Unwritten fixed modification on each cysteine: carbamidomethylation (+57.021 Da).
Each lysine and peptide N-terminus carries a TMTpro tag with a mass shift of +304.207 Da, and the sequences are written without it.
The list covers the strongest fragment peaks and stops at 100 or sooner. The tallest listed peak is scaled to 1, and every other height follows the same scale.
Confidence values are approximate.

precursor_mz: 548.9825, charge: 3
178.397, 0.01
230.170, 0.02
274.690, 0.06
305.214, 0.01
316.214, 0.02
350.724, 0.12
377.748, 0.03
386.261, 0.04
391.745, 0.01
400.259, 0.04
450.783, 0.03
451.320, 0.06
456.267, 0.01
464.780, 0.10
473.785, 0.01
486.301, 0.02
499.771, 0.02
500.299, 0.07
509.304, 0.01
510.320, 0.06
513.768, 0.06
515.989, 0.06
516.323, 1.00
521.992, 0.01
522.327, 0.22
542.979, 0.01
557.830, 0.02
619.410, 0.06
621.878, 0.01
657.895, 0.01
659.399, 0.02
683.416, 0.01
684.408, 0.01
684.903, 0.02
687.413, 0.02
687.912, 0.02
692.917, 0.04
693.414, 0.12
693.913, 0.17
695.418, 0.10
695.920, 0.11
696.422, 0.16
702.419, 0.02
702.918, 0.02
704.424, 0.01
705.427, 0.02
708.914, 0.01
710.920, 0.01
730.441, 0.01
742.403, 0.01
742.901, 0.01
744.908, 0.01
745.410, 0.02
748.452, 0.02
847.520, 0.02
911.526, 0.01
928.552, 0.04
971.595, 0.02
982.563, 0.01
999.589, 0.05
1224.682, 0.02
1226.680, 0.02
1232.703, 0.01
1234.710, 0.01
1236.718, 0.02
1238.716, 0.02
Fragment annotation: 451.320 (y1 +K), 274.690 (y2^2+ +P), 619.410 (y3 +A), 748.452 (y4 +E), 847.520 (y5 +V), 316.214 (b3^2+ +RLG), 513.768 (b6^2+ +S[Phospho]VE), 730.441 (y4-H2O), 350.724 (b4-H3PO4^2+), 400.259 (b5-H3PO4^2+), 928.552 (b6-H3PO4), 464.780 (b6-H3PO4^2+), 999.589 (b7-H3PO4), 500.299 (b7-H3PO4^2+), 516.323 (precursor-H3PO4^3+), 542.979 (precursor-H2O^3+), 305.214 (whole tag)
Peptide matches: {"RLGS[Phospho]VEAPK": "99%"}
PTMs: phosphorylation on S4
Formula: C57[13C]14H124N15[15N]4O22P
Backbone bonds with an ion: 6 of 8
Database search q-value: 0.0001
Species: Homo sapiens
Neutral mass: 1643.926 Da

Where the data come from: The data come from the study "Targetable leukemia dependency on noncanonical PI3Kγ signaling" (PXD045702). Taxon: Homo sapiens. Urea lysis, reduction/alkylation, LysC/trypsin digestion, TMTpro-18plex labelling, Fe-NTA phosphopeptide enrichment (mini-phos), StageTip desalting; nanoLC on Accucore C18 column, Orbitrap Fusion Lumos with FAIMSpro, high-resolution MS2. Recorded for this sample: extract: phosphopeptide enrichment (Fe-NTA). enzyme=trypsin. Acquired on Orbitrap Fusion Lumos with HCD.